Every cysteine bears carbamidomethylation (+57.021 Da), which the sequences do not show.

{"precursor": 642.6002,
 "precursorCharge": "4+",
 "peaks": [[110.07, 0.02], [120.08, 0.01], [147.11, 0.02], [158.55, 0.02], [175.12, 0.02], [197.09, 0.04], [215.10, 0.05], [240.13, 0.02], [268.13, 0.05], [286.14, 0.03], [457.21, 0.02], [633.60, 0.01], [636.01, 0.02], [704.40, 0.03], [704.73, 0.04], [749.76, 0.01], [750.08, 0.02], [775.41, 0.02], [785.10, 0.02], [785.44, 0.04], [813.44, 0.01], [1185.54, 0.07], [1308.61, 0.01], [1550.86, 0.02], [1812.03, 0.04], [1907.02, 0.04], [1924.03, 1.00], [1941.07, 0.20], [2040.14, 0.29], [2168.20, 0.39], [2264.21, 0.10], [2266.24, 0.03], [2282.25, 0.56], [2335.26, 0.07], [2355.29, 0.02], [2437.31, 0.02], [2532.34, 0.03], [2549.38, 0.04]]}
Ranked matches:
#1 [+42.0106]-ATANGAVENGQPDRKPPALPRPIR: strong
Modifications: acetylation on the N-terminus
Elemental formula: C110H183N37O34
Intensity explained: 54%
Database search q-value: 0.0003
Residues whose order the peaks leave open: A1-T2, N9-I23
Ion assignments:
| m/z | ion |
|---|---|
| 175.12 | y1 +R |
| 1812.03 | y16 |
| 1941.07 | y17 +E |
| 2040.14 | y18 +V |
| 704.40 | y19+++ +A |
| 2168.20 | y20 +G |
| 2282.25 | y21 +N |
| 785.10 | y22+++ +A |
| 215.10 | b2 +[+42.0106]-AT |
| 286.14 | b3 +A |
| 457.21 | b5 +NG |
| 2335.26 | y22-H2O |
| 2437.31 | y23-NH3 |
| 197.09 | b2-H2O |
| 268.13 | b3-H2O |
| 785.44 | y22+++ 13C |

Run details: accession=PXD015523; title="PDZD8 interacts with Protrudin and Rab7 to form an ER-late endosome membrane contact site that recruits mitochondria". The sample was obtained from Homo sapiens. Conditions of this sample: strain: HCT116; material: cells; treatment: DSP crosslinking; extract: immunoprecipitation, on-bead tryptic digest. Peptides were generated by digestion with trypsin. Spectrometer: Q Exactive Plus. Processing: isotope clusters collapsed and converted to charge 1; other peaks left as measured.